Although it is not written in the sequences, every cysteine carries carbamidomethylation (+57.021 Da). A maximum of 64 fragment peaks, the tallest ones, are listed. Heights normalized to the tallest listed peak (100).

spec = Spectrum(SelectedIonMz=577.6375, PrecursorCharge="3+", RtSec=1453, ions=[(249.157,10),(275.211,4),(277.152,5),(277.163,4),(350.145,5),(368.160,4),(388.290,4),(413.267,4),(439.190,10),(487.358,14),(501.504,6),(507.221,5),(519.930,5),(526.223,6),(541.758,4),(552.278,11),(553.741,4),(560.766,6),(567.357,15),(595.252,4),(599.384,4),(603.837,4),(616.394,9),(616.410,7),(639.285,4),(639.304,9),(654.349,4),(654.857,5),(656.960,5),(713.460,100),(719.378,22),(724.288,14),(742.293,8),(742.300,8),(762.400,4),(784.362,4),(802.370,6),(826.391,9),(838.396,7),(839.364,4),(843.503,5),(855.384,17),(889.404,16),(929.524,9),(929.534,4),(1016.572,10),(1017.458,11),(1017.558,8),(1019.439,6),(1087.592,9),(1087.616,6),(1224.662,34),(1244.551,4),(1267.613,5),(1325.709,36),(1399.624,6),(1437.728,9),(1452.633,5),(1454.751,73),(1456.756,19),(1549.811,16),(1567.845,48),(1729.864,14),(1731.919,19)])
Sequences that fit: {"YLETHASSEPEVLKK": "99%"}
Chemical formula: C77H123N19O26 | Monoisotopic mass: 1729.8887 Da | Error: +1.2 ppm | Bond coverage: 13 of 14 | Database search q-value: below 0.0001 | Observed mass: 1729.891 Da | Residues the ladder does not order: none
Matched peaks: y2 at 275.211, y3 at 388.290, y4 at 487.358, y5 at 616.410, y6 at 713.460, y8 at 929.534, y9 at 1016.572, y10 at 1087.592, y11 at 1224.662, y12 at 1325.709, y13 at 1454.751, y14 at 1567.845, b2 at 277.152, b7 at 802.370, b8 at 889.404, b11 at 1244.551, y5-NH3 at 599.384, y11-H2O++ at 603.837, y12-H2O++ at 654.349, y13-NH3 at 1437.728, y13-NH3++ at 719.378, y14-H2O at 1549.811, b7-H2O at 784.362, a2 at 249.157, internal ETH-H2O at 350.145, internal ETH at 368.160

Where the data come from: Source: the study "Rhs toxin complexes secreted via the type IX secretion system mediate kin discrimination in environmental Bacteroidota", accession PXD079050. Sample source (organism): Chryseobacterium nematophagum. Sample details: material: culture supernatant (secreted proteins); time: overnight culture; extract: TCA precipitation. Digested with trypsin. Data acquired on timsTOF HT.